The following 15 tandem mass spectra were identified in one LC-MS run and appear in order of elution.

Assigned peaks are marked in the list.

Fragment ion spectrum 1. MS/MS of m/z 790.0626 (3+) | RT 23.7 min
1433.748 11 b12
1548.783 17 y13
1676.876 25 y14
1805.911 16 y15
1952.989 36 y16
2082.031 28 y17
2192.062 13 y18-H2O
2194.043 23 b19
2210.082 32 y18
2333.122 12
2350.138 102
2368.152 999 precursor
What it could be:
* GTQEFEKSKRKNPAAYENDR (90%)

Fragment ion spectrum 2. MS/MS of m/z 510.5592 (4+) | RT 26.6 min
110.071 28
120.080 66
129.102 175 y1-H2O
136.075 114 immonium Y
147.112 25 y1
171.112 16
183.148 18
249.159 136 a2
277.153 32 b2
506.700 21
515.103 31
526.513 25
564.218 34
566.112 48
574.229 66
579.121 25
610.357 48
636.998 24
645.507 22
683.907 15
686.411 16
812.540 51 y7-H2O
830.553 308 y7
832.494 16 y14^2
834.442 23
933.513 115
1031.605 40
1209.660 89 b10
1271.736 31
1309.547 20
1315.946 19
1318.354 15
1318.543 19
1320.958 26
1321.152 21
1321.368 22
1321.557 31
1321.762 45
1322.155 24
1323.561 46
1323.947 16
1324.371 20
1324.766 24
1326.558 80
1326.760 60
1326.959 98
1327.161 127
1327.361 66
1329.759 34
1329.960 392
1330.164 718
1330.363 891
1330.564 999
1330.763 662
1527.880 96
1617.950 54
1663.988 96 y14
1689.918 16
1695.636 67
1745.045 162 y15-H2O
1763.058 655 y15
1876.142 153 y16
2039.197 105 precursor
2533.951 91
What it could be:
* YIVYKIRSADKRSKALK (90%)

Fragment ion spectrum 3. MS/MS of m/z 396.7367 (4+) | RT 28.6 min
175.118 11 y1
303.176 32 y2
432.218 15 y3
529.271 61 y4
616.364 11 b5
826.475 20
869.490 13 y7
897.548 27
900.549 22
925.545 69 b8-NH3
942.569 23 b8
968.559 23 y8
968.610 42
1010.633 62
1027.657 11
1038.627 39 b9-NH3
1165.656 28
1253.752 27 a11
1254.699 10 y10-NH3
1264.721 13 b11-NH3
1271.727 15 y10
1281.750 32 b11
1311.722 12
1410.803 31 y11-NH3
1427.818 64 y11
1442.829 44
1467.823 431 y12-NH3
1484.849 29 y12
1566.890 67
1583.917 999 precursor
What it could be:
* VGRFRVARIPEQR (99%)

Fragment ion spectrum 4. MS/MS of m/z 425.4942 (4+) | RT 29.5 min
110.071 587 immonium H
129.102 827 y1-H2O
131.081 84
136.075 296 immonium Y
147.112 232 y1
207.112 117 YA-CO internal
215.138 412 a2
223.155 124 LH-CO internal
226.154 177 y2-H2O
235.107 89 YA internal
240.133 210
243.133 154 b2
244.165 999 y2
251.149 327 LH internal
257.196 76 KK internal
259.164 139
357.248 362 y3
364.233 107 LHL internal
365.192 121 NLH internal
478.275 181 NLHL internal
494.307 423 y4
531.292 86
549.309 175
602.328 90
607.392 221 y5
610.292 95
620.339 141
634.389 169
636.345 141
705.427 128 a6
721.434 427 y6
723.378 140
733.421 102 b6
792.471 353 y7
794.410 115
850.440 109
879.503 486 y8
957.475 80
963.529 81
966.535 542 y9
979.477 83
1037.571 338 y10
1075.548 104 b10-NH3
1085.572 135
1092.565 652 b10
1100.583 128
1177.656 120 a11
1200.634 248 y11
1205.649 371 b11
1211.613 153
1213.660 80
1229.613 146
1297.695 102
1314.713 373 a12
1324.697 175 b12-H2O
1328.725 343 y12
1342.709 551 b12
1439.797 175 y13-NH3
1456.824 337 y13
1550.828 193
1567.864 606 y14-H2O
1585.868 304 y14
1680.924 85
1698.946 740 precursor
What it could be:
* LEKKYASSANLHLPK (99%)

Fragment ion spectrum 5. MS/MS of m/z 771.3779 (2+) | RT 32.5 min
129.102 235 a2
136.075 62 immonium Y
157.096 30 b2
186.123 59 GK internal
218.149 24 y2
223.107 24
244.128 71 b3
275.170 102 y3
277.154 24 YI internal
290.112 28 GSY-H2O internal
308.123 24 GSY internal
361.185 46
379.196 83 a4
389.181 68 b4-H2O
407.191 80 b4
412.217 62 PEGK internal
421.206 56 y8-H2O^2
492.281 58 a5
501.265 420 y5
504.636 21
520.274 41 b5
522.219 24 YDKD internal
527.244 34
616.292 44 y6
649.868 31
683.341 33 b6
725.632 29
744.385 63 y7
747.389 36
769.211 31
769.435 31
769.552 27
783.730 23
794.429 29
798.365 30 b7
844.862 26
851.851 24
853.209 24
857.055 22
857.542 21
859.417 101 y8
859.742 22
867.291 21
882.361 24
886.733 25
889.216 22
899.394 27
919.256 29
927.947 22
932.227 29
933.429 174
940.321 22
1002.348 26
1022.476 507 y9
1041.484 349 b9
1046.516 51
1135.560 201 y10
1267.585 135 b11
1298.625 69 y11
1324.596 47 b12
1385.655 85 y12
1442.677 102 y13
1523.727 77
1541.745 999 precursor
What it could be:
* VGSYIYDKDPEGKA (99%)

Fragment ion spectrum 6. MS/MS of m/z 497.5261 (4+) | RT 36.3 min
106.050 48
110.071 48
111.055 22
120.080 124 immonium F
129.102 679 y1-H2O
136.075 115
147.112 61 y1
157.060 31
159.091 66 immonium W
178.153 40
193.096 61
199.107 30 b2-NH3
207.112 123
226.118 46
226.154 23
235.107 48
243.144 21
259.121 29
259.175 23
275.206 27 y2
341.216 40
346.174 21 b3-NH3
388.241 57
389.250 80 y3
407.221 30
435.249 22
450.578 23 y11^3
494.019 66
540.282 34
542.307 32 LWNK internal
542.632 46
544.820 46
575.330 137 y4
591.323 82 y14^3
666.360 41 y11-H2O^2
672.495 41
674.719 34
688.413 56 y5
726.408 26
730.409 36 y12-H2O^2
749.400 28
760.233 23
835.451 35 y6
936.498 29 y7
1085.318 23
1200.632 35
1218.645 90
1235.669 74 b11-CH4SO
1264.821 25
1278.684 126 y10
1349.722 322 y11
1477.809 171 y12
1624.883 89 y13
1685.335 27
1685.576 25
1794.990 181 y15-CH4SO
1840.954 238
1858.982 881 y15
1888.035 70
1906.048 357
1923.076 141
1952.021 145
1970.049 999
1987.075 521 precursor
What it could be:
* KSFFKADKVTM[Oxidation]LWNKK (99%)

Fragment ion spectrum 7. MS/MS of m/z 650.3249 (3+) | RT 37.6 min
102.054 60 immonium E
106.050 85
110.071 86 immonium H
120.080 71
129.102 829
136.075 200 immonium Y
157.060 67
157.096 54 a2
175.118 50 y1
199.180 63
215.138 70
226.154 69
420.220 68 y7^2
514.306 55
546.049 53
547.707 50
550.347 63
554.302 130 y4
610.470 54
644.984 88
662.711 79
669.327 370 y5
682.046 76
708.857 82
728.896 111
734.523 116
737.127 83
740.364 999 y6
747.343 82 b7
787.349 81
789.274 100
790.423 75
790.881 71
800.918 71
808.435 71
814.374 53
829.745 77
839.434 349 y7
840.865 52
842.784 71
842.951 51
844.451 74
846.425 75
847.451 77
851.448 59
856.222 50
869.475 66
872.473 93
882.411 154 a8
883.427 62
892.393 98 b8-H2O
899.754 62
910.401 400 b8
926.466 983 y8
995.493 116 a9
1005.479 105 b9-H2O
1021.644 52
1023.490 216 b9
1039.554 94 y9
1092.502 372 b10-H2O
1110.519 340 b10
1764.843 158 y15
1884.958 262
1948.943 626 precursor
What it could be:
* SPSM[Oxidation]RATYLSVADEHLR (99%)

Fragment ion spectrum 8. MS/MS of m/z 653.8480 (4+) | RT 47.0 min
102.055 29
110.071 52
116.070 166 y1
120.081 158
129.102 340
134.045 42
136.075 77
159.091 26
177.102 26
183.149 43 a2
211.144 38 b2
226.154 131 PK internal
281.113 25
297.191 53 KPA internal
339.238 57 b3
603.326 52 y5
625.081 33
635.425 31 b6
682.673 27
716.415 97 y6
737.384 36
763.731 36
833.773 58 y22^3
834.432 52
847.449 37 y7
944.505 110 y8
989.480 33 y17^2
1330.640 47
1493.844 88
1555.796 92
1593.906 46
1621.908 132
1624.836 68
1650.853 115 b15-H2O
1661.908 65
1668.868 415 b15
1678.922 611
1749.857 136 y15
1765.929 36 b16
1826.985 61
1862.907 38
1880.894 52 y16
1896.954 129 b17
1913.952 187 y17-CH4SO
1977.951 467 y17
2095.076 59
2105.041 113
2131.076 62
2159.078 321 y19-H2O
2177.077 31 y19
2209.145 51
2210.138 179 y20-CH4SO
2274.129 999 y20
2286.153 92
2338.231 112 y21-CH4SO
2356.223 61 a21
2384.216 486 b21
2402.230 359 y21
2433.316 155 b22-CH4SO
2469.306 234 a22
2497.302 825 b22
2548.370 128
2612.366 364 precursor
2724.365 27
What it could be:
* LPKPAKPMSQMRMATPMLM[Oxidation]RALP (98%)

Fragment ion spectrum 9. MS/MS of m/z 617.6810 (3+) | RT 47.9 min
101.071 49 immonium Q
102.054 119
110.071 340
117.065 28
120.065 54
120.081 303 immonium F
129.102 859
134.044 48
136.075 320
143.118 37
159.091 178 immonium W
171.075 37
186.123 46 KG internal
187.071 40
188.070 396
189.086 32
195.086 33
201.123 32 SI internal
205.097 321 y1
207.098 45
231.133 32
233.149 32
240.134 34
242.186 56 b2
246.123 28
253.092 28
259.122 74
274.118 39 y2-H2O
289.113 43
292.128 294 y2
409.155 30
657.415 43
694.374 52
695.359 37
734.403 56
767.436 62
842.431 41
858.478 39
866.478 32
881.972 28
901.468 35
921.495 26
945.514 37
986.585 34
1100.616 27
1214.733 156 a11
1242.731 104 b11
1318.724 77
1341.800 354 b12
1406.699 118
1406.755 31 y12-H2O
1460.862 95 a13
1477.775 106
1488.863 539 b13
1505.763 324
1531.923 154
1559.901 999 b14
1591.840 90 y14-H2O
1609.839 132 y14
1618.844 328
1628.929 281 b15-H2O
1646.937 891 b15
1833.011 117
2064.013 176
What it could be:
* LKGQFKPSRSIVFASW (90%)

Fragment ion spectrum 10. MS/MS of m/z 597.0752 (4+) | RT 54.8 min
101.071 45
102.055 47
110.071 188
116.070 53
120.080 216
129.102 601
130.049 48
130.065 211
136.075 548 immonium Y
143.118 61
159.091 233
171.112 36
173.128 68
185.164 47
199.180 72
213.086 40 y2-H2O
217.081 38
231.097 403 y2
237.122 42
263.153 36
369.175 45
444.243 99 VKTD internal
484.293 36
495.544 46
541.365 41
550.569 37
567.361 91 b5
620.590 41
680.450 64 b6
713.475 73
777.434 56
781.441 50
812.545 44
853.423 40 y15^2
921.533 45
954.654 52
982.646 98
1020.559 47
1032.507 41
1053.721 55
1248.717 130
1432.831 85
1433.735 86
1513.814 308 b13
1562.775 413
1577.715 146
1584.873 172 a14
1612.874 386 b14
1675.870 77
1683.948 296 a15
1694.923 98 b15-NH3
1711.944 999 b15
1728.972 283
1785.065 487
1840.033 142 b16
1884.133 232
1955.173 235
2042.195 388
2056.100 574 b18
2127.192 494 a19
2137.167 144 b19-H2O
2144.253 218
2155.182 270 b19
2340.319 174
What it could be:
* RPLSLLYLDRDGNVVKTDVPD (90%)

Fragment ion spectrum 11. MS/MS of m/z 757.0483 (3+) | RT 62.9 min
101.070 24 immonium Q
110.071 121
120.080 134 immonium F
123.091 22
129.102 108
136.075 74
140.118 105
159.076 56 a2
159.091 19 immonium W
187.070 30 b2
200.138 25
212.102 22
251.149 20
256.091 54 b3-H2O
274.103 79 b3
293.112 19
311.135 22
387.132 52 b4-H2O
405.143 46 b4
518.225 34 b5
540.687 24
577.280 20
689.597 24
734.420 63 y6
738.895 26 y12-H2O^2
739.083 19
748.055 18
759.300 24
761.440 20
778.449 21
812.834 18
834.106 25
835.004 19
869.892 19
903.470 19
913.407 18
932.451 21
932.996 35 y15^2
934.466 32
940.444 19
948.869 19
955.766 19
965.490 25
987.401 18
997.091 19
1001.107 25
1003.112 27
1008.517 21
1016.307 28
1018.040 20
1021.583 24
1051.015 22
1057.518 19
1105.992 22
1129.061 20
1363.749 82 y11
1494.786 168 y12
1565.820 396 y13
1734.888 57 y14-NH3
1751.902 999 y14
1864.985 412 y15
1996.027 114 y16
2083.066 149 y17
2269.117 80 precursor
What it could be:
* DASMIWAMMQNKKTFTRPL (90%)

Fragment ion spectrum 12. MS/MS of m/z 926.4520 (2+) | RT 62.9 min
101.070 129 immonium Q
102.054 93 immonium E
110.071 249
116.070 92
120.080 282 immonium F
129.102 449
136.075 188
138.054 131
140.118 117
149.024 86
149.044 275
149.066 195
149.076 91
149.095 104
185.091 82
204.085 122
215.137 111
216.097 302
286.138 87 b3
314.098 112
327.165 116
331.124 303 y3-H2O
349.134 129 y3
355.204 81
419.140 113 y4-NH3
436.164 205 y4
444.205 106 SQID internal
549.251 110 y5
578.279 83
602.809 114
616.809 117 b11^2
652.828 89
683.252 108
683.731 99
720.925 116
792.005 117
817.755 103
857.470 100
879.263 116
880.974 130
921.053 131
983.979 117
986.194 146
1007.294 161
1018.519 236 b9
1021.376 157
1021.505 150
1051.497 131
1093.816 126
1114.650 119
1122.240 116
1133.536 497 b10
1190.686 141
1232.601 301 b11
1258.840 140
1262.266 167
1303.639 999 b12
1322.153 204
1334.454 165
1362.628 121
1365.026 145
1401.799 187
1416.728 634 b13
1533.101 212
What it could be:
* LGDEFKSQIDVALSQDS (90%)

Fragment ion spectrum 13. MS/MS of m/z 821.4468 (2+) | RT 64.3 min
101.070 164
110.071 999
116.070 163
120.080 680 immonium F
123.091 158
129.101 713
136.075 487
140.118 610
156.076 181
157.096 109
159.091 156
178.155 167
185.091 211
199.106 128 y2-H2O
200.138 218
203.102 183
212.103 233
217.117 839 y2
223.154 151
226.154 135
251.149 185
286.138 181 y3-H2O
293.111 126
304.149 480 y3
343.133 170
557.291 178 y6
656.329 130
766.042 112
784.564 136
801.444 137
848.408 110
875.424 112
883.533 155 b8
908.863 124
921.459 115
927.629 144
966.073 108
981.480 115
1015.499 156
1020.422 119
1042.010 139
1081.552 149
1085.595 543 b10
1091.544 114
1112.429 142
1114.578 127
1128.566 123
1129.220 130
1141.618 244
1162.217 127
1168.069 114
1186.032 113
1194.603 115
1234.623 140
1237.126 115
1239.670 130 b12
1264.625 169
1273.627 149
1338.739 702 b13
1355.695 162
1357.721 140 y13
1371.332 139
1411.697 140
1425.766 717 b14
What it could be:
* GNLPFIKLSDPGVSPT (90%)

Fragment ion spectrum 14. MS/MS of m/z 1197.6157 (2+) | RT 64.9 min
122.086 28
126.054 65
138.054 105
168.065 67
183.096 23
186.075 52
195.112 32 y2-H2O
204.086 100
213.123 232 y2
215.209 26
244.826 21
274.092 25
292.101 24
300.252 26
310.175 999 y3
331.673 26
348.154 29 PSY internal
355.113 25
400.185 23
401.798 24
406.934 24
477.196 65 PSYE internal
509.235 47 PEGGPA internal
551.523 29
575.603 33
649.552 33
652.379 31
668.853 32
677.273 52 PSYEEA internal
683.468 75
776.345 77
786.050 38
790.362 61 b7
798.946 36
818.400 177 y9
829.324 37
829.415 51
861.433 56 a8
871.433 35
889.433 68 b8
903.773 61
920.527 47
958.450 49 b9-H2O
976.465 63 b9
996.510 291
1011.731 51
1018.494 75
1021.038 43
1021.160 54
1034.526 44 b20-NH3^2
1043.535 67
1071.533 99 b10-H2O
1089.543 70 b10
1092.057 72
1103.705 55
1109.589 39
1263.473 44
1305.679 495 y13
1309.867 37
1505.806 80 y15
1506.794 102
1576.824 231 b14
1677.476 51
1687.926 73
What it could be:
* LPSYEEAVSLPYKVPEGGPAPPP (90%)

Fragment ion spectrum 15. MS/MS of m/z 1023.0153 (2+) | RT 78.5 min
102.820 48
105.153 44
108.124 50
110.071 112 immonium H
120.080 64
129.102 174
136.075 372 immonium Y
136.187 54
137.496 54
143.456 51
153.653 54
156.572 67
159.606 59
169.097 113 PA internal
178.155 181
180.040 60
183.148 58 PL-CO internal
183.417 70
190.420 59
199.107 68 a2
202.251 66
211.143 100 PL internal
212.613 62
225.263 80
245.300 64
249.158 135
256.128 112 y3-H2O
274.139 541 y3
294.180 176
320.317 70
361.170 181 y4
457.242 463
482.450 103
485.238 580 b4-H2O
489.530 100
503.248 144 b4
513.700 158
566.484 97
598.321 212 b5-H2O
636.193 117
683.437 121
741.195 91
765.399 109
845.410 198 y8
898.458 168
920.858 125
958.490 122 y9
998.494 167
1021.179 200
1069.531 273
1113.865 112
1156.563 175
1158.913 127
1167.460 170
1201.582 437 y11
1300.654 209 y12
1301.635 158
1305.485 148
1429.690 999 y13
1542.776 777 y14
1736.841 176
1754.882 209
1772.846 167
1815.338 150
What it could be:
* EPLYIEVDQIYHLASPAS (90%)

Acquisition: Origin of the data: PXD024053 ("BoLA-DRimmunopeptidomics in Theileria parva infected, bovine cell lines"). The analysed material came from Bos taurus. Note that the peptides were measured with no protease digestion.